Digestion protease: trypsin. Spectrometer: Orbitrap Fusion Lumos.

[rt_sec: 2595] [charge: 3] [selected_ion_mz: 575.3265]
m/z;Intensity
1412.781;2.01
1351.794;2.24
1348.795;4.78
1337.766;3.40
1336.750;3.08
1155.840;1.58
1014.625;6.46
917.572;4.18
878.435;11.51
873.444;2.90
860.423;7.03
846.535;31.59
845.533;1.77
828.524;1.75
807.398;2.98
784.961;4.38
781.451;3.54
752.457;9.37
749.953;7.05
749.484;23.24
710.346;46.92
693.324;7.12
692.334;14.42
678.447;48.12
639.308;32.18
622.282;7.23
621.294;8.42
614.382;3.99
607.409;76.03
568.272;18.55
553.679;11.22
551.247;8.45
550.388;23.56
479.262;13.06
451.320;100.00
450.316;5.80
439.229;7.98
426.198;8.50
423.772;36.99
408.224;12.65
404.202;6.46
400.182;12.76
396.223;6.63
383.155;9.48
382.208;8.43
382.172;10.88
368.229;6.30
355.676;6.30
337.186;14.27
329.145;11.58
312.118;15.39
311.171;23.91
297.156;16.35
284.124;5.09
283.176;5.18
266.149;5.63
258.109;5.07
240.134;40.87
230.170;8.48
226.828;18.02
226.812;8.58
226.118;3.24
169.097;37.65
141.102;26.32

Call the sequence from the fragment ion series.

The precursor at m/z 575.3265, charge 3+, has a neutral mass of 1722.958 Da.

y ladder from the C-terminus, baseline water + proton = 19.018:
y1 451.320: +432.302 = K(+304.21)
y2 550.388: +99.068 = V
y3 607.409: +57.021 = G
y4 678.447: +71.038 = A
y5 749.484: +71.037 = A
y6 846.535: +97.051 = P
y7 917.572: +71.037 = A
y8 1014.625: +97.053 = P
Spacing between the final y ion and MH+: 709.34 = an unread stretch

b series read N-terminus first; origin at a proton (1.007):
b2 258.109: +257.102 = possibly A + W, or E + Q (order not shown)
b3 329.145: +71.036 = A
b4 400.182: +71.037 = A
b6 568.272: +168.090 = possibly A + P (order not shown)
b7 639.308: +71.036 = A
b8 710.346: +71.038 = A
b9 807.398: +97.052 = P
b10 878.435: +71.037 = A

Result: <gap 257.102>AA<gap 168.090>AAPAPAAGVK[TMTpro], incomplete where a mass is shown.

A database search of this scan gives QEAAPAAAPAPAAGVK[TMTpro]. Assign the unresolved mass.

257.102: QE, 257.101 by calculation
168.090: PA, 168.090 by calculation
Its calculated mass is 1722.959 Da, and the precursor gives 1722.958.

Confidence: 99%
Fragment assignments: y1 (451.32); y2 (550.39); y3 (607.41); y4 (678.45); y5 (749.48); y6 (846.54); y6 2+ (423.77); y7 (917.57); y8 (1014.63); b2 (258.11); b3 (329.15); b4 (400.18); b6 (568.27); b7 (639.31); b8 (710.35); b9 (807.40); b10 (878.44); b3-NH3 (312.12); b4-H2O (382.17); b4-NH3 (383.16); b6-NH3 (551.25); b7-H2O (621.29); b7-NH3 (622.28); b8-H2O (692.33); b8-NH3 (693.32); b10-H2O (860.42); int AP-CO (141.10); int AP (169.10); int AAP (240.13); int PAP (266.15); int PAAG (297.16); int AAPA (311.17); int APAP (337.19); int PAAGV (396.22); int PAAAP (408.22); int PAAAPA (479.26)